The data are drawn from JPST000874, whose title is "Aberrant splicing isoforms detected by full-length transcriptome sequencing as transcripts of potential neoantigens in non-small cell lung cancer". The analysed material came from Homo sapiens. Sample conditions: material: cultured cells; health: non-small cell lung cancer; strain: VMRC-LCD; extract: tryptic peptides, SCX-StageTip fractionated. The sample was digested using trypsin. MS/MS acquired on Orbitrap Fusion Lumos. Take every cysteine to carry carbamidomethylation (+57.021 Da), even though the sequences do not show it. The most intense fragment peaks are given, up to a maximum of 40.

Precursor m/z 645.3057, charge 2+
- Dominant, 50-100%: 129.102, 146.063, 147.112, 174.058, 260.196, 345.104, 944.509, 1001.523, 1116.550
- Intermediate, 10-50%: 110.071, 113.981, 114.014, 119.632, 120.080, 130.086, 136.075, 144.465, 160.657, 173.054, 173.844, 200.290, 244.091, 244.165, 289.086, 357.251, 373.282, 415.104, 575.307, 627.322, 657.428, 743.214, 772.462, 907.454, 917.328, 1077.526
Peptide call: [Acetyl]-MDGGDDGNLIIK [secure]
Modifications: acetylation on the N-terminus; Chemical formula: C53H88N14O21S; Bonds covered: 7 of 11; Protein match: PSME3-interacting protein (PSME3IP1, Q9GZU8); Measured neutral mass: 1288.597 Da
Interpreted peaks:
147.112 y1
260.196 y2
373.282 y3
657.428 y6
944.509 y9
1001.523 y10
1116.550 y11
174.058 b1
289.086 b2
917.328 b9
129.102 y1-H2O
130.086 y1-NH3
146.063 a1
173.054 int(DG)
345.104 int(DGGD)